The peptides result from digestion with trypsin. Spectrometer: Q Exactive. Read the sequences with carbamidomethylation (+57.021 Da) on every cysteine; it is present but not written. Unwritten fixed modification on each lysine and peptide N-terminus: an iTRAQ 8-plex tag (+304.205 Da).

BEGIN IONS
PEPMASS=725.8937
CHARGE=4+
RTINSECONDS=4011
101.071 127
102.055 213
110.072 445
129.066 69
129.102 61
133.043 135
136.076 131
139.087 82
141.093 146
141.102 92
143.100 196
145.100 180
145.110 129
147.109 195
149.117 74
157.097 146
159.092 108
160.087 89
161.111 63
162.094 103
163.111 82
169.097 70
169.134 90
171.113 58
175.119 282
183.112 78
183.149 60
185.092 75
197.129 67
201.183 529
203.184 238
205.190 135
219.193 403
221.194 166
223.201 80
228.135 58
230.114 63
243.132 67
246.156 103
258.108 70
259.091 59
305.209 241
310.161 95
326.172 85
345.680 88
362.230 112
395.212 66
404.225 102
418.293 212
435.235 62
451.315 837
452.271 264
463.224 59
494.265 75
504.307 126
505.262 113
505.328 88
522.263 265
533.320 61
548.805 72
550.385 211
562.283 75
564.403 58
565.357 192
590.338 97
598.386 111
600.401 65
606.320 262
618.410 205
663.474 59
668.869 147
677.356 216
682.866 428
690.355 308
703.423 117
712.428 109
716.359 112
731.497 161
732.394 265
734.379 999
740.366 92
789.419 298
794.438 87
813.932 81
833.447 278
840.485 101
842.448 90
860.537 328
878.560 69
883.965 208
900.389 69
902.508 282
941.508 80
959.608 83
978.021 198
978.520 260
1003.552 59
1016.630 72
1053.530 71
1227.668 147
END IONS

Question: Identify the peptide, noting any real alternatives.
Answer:
1. GCPAVLPIDHVYGTLGIVGATTTQR (99%)

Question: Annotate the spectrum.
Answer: 175.119 is y1, 404.225 is y3, 606.320 is y5, 677.356 is y6, 734.379 is y7, 833.447 is y8, 1003.552 is y10, 362.230 is b1, 522.263 is b2, 690.355 is b4, 789.419 is b5, 902.508 is b6, 1227.668 is b9, 682.866 is b10^2, 732.394 is b11^2, 813.932 is b12^2, 842.448 is b13^2, 978.021 is b16^2, 883.965 is b14-H2O^2, 494.265 is a2, 228.135 is internal-VGA, 230.114 is internal-GAT, 326.172 is internal-PID, 101.071 is immonium Q, 110.072 is immonium H, 133.043 is immonium C(cam), 136.076 is immonium Y, 978.520 is b16^2 iso1